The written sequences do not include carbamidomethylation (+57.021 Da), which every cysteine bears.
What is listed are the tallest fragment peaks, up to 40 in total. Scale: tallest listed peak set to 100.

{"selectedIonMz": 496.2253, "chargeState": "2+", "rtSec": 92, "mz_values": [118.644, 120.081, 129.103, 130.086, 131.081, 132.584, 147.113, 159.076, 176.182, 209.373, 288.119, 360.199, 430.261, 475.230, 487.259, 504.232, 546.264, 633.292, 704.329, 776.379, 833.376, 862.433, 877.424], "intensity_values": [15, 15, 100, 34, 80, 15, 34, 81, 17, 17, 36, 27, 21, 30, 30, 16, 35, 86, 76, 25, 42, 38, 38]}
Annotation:
ion	m/z
a(2)	131.081
b(2)	159.076
b(3)	288.119
y(4)	360.199
y(5)	475.230
y(6)	546.264
y(7)	633.292
y(8)	704.329
y(9)	833.376
Peptide: SAEASADGGAR (0.99)
Error: -0.6 ppm
Matched intensity: 54%
Neutral mass: 990.436 Da
Residues whose order the peaks leave open: S1-A2, G8-R11

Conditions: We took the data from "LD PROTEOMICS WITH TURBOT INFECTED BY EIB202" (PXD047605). The specimen is from Scophthalmus maximus. Protein digestion was performed with trypsin. Fragmentation by HCD; spectra measured on Q Exactive HF.